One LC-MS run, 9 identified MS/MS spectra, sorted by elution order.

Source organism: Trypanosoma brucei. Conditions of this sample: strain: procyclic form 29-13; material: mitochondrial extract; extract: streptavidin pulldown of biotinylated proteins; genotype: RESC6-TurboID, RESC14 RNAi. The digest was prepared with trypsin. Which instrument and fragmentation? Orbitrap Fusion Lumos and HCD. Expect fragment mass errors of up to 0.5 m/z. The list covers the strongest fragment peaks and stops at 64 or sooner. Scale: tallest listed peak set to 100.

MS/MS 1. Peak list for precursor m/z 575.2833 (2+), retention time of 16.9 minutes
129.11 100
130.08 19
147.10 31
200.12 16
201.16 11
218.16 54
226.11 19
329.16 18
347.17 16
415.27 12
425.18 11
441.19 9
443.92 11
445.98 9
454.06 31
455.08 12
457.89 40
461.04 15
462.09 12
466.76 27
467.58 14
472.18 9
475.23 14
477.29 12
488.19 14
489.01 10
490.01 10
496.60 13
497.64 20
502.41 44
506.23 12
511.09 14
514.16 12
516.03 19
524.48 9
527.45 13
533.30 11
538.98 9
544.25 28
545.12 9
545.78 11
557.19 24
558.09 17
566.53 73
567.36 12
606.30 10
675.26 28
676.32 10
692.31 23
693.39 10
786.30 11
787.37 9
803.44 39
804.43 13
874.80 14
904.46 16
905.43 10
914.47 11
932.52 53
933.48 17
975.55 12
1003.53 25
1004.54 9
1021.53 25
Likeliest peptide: REEEMKEAK (firm, 99%)
Theoretical neutral mass: 1148.5496 Da | Share of listed intensity explained: 50%
Marked peaks:
m/z 129.11: a1
m/z 147.10: y1
m/z 200.12: y2-H2O
m/z 218.16: y2
m/z 347.17: y3
m/z 415.27: b3
m/z 475.23: y4
m/z 502.41: b8 2+
m/z 544.25: b4
m/z 545.12: b4 13C
m/z 566.53: parent-H2O 2+
m/z 606.30: y5
m/z 675.26: b5
m/z 676.32: b5 13C
m/z 803.44: b6
m/z 804.43: b6 13C
m/z 904.46: a7
m/z 914.47: b7-H2O
m/z 932.52: b7
m/z 933.48: b7 13C
m/z 1003.53: b8
m/z 1004.54: b8 13C

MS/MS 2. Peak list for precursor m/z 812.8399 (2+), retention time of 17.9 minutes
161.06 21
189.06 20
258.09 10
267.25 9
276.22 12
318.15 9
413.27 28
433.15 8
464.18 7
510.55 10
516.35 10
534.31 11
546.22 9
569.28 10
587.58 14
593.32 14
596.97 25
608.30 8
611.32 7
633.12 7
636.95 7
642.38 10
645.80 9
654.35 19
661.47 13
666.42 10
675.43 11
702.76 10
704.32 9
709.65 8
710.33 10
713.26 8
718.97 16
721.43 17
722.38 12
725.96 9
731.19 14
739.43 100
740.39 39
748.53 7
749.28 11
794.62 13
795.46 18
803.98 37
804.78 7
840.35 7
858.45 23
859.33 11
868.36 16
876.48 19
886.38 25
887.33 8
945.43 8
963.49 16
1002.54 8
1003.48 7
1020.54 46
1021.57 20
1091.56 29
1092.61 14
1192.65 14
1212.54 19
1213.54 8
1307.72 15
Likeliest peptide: GMEDTAGSHPNDHEK (firm, 99%)
Theoretical neutral mass: 1623.6583 Da | Share of listed intensity explained: 70%
Marked peaks:
m/z 161.06: a2
m/z 189.06: b2
m/z 276.22: y2
m/z 318.15: b3
m/z 413.27: y3
m/z 433.15: b4
m/z 534.31: b5
m/z 546.22: y10 2+
m/z 596.97: y11 2+
m/z 642.38: y5
m/z 654.35: y12 2+
m/z 675.43: b13 2+
m/z 718.97: y13 2+
m/z 721.43: y6-H2O
m/z 739.43: y6
m/z 740.39: y6 13C
m/z 749.28: b8
m/z 803.98: parent-H2O 2+
m/z 858.45: y7-H2O or a9
m/z 868.36: b9-H2O
m/z 876.48: y7
m/z 886.38: b9
m/z 887.33: b9 13C
m/z 945.43: y8-H2O
m/z 963.49: y8
m/z 1002.54: y9-H2O
m/z 1020.54: y9
m/z 1021.57: y9 13C
m/z 1091.56: y10
m/z 1092.61: y10 13C
m/z 1192.65: y11
m/z 1212.54: b12
m/z 1213.54: b12 13C
m/z 1307.72: y12

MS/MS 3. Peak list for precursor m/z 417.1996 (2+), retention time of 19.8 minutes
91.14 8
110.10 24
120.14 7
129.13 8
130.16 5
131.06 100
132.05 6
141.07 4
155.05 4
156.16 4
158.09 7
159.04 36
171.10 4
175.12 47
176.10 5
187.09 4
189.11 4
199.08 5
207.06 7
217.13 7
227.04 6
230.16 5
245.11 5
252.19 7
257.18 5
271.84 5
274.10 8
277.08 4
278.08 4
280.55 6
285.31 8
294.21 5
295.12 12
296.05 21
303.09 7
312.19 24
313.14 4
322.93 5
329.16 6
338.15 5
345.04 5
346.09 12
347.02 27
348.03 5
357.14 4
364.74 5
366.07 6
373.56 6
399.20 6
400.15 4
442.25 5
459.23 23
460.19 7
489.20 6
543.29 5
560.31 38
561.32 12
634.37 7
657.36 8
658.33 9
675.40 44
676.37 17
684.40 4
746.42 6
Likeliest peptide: SADTFHR (firm, 99%)
Theoretical neutral mass: 832.3828 Da | Share of listed intensity explained: 63%
Marked peaks:
m/z 110.10: imm H
m/z 120.14: imm F
m/z 131.06: a2
m/z 141.07: b2-H2O
m/z 158.09: y1-NH3
m/z 159.04: b2
m/z 175.12: y1
m/z 274.10: b3
m/z 294.21: y2-H2O
m/z 295.12: y2-NH3
m/z 312.19: y2
m/z 357.14: b4-H2O
m/z 442.25: y3-NH3
m/z 459.23: y3
m/z 460.19: y3 13C
m/z 543.29: y4-NH3
m/z 560.31: y4
m/z 561.32: y4 13C
m/z 657.36: y5-H2O
m/z 658.33: y5-NH3
m/z 675.40: y5
m/z 676.37: y5 13C
m/z 746.42: y6

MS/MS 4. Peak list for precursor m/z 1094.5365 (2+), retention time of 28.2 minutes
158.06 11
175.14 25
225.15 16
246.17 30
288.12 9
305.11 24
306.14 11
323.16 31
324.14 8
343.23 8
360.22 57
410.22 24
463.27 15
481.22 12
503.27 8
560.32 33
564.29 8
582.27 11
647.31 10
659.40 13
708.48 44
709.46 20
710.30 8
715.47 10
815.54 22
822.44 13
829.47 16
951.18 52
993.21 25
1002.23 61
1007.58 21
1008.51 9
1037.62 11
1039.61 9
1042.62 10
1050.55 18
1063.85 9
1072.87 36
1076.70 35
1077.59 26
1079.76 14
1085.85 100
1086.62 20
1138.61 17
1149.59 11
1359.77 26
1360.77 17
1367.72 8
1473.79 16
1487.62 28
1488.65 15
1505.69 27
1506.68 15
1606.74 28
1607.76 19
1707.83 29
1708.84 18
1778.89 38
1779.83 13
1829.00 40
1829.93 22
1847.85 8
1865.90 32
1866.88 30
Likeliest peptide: SAEAAERNPIVTQTSTGDNAR (firm, 99%)
Theoretical neutral mass: 2187.0516 Da | Share of listed intensity explained: 39%
Marked peaks:
m/z 158.06: y1-NH3
m/z 175.14: y1
m/z 246.17: y2
m/z 288.12: b3
m/z 343.23: y3-NH3
m/z 360.22: y3
m/z 715.47: b7
m/z 815.54: y15 2+
m/z 829.47: b8
m/z 951.18: y18 2+
m/z 1007.58: b20 2+
m/z 1039.61: b10
m/z 1050.55: y10
m/z 1085.85: parent-H2O 2+
m/z 1138.61: b11
m/z 1149.59: y11
m/z 1359.77: y13
m/z 1360.77: y13 13C
m/z 1367.72: b13
m/z 1473.79: y14
m/z 1829.00: b18
m/z 1829.93: y17

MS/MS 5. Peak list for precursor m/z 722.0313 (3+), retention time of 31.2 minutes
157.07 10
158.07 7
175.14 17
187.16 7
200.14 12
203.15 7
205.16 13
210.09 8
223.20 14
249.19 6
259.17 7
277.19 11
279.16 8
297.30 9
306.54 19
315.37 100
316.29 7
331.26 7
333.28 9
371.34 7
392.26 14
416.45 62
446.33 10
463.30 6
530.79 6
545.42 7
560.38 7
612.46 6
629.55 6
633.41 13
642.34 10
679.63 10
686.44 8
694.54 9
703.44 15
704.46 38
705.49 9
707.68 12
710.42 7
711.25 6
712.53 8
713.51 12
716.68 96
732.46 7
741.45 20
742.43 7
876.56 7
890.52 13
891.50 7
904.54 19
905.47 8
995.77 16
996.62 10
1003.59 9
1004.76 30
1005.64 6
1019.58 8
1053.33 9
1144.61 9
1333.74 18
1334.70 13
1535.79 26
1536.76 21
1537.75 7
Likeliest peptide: RQEEVVYVTNDSDQGLRR (firm, 99%)
Theoretical neutral mass: 2163.0669 Da | Share of listed intensity explained: 48%
Marked peaks:
m/z 175.14: y1
m/z 315.37: y5 2+
m/z 331.26: y2
m/z 371.34: b6 2+
m/z 416.45: y7 2+
m/z 530.79: y9 2+
m/z 612.46: y5-NH3
m/z 629.55: y5
m/z 642.34: b5
m/z 703.44: y12-H2O 2+
m/z 712.53: y12 2+
m/z 713.51: a6
m/z 741.45: b6
m/z 742.43: b6 13C
m/z 904.54: b7
m/z 905.47: b7 13C
m/z 995.77: b17 2+ or y17-H2O 2+
m/z 1003.59: b8
m/z 1004.76: y17 2+
m/z 1144.61: y10-NH3
m/z 1333.74: b11
m/z 1334.70: b11 13C
m/z 1535.79: b13
m/z 1536.76: b13 13C

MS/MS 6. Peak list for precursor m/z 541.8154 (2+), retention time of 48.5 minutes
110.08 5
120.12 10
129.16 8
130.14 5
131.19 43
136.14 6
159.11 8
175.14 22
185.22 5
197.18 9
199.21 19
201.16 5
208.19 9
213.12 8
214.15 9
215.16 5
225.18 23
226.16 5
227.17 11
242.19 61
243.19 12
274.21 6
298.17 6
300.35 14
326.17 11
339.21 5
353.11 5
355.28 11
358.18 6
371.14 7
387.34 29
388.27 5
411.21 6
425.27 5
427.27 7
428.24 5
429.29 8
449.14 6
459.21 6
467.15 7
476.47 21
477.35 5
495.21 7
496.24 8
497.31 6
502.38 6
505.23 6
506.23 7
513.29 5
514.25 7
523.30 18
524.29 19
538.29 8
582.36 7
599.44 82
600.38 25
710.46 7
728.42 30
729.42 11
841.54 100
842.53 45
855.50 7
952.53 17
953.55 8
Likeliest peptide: LQLEPDIVR (firm, 99%)
Theoretical neutral mass: 1081.6132 Da | Share of listed intensity explained: 60%
Marked peaks:
m/z 175.14: y1
m/z 214.15: a2
m/z 225.18: b2-NH3
m/z 242.19: b2
m/z 274.21: y2
m/z 300.35: y5 2+
m/z 355.28: b3
m/z 387.34: y3
m/z 388.27: y3 13C
m/z 476.47: y8-H2O 2+
m/z 502.38: y4
m/z 582.36: y5-NH3
m/z 599.44: y5
m/z 600.38: y5 13C
m/z 710.46: y6-H2O
m/z 728.42: y6
m/z 729.42: y6 13C
m/z 841.54: y7
m/z 842.53: y7 13C
m/z 952.53: y8-NH3
m/z 953.55: y8-NH3 13C

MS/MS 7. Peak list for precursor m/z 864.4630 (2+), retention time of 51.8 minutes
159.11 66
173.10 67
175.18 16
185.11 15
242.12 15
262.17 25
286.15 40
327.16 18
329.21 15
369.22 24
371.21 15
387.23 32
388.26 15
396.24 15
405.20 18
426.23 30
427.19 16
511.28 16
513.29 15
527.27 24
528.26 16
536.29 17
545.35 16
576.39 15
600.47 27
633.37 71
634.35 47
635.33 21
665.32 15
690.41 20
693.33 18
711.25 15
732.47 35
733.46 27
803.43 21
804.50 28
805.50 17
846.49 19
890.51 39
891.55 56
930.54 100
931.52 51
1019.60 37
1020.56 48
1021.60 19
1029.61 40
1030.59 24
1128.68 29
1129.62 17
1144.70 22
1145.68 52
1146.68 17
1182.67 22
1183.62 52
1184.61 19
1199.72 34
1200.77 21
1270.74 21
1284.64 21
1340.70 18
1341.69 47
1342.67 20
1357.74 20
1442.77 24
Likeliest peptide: ALWSAAVVPSHDVTFK (good, 90%)
Theoretical neutral mass: 1726.9043 Da | Share of listed intensity explained: 30%
Marked peaks:
m/z 159.11: imm W
m/z 185.11: b2
m/z 371.21: b3
m/z 511.28: b5-H2O
m/z 600.47: b6 or y11 2+
m/z 930.54: y8
m/z 931.52: y8 13C
m/z 1029.61: y9
m/z 1030.59: y9 13C
m/z 1128.68: y10
m/z 1129.62: y10 13C
m/z 1182.67: y11-NH3
m/z 1199.72: y11
m/z 1200.77: y11 13C
m/z 1270.74: y12
m/z 1340.70: y13-NH3
m/z 1357.74: y13

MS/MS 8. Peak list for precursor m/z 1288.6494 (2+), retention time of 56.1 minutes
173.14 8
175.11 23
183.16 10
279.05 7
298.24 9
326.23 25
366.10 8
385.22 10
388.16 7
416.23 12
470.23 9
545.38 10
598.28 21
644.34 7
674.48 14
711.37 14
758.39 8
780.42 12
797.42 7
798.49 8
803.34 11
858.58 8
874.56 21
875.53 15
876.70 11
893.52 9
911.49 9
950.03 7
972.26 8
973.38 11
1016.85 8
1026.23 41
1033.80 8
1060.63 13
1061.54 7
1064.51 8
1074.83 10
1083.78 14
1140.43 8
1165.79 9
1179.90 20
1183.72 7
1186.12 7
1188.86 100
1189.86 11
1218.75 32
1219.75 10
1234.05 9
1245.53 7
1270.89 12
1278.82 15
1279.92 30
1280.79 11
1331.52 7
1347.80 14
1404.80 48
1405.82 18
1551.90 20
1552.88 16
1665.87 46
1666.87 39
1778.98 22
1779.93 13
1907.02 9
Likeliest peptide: SLPIDGSGAINFGEGTSVAEEELKR (firm, 99%)
Theoretical neutral mass: 2575.2766 Da | Share of listed intensity explained: 69%
Marked peaks:
m/z 173.14: a2
m/z 175.11: y1
m/z 183.16: b2-H2O
m/z 298.24: b3
m/z 545.38: y4
m/z 674.48: y5
m/z 780.42: b9-H2O
m/z 798.49: b9
m/z 874.56: y7
m/z 875.53: y7 13C
m/z 893.52: b10-H2O
m/z 911.49: b10
m/z 1026.23: y20 2+
m/z 1060.63: y9
m/z 1061.54: y9 13C
m/z 1074.83: y21-H2O 2+
m/z 1083.78: y21 2+
m/z 1140.43: y22 2+
m/z 1179.90: y23-H2O 2+
m/z 1188.86: y23 2+
m/z 1218.75: y11
m/z 1219.75: y11 13C
m/z 1245.53: y24 2+
m/z 1279.92: parent-H2O 2+
m/z 1347.80: y12
m/z 1404.80: y13
m/z 1405.82: y13 13C
m/z 1551.90: y14
m/z 1552.88: y14 13C
m/z 1665.87: y15
m/z 1666.87: y15 13C
m/z 1778.98: y16
m/z 1779.93: y16 13C
m/z 1907.02: y18

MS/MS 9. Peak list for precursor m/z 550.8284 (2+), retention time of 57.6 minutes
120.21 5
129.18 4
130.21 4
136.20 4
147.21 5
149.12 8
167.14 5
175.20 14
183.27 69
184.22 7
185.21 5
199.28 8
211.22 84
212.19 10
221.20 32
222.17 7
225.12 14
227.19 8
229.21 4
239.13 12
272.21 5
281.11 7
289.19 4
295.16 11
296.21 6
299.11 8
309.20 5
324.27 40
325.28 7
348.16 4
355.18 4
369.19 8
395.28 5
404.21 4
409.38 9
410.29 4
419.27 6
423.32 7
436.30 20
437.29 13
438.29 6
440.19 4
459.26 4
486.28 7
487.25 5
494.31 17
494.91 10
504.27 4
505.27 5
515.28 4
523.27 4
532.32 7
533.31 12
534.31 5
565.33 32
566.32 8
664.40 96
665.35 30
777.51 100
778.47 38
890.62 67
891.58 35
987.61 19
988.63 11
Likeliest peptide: LPLIVEFNR (firm, 99%)
Theoretical neutral mass: 1099.6390 Da | Share of listed intensity explained: 69%
Marked peaks:
m/z 120.21: imm F
m/z 175.20: y1
m/z 183.27: a2
m/z 211.22: b2
m/z 272.21: y2-NH3
m/z 289.19: y2
m/z 324.27: b3
m/z 409.38: a4
m/z 436.30: y3
m/z 494.31: y8 2+
m/z 565.33: y4
m/z 566.32: y4 13C
m/z 664.40: y5
m/z 665.35: y5 13C
m/z 777.51: y6
m/z 778.47: y6 13C
m/z 890.62: y7
m/z 891.58: y7 13C
m/z 987.61: y8
m/z 988.63: y8 13C